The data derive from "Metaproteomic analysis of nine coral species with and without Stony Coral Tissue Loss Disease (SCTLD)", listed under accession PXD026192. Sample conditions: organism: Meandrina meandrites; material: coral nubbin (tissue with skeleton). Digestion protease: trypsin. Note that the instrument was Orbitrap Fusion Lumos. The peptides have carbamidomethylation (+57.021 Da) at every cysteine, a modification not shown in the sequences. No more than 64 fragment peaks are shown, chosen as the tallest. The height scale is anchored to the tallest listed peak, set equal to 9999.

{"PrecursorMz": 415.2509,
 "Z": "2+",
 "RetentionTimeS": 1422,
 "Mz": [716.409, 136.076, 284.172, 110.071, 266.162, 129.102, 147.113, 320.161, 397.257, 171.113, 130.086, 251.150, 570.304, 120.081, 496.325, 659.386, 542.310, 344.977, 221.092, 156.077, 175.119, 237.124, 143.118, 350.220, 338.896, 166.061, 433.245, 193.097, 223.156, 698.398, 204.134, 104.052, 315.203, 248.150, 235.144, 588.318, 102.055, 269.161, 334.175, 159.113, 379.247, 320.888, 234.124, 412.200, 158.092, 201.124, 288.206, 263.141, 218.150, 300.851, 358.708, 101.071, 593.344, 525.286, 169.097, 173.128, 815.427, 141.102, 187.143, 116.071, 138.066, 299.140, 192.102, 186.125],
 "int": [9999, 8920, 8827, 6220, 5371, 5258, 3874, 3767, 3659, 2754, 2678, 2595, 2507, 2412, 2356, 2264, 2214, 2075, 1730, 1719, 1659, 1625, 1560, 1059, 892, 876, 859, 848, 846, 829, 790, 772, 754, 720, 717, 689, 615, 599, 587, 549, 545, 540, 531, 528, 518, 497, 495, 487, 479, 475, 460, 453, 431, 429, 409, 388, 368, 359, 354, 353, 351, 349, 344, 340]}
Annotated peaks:
147.11 → y1 +K
284.17 → y2 +H
397.26 → y3 +I
496.33 → y4 +V
659.39 → y5 +Y
716.41 → y6 +G
358.71 → y6++
171.11 → b2 +IG
334.18 → b3 +Y
433.25 → b4 +V
129.10 → y1-H2O
130.09 → y1-NH3
266.16 → y2-H2O
379.25 → y3-H2O
143.12 → a2
193.10 → GY-CO internal
221.09 → GY internal
223.16 → IH-CO internal
235.14 → YV-CO internal
251.15 → IH internal
263.14 → YV internal
320.16 → GYV internal
350.22 → VIH internal
110.07 → imm(H)
136.08 → imm(Y)
Proposed sequence: IGYVIHK
Assignment confidence: almost certain, 99%
PTMs: none; Molecular formula: C40H64N10O9; Bonds covered: 6 of 6; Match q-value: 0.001; Neutral mass: 828.487 Da